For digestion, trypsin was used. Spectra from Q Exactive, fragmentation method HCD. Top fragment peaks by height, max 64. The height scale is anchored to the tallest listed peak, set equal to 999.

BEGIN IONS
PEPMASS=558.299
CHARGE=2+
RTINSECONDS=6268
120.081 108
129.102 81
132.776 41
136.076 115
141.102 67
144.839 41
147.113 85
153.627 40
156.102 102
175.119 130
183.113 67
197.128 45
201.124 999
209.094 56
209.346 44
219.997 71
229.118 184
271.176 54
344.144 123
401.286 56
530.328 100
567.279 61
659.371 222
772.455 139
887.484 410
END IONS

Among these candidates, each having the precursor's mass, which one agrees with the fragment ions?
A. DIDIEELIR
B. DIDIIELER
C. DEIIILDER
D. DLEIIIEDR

Candidate A: DIDIEELIR.

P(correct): 0.99
Assigned peaks: 175.119 [y1]; 401.286 [y3]; 530.328 [y4]; 659.371 [y5]; 772.455 [y6]; 887.484 [y7]; 229.118 [b2]; 344.144 [b3]; 271.176 [y2-NH3]; 201.124 [a2]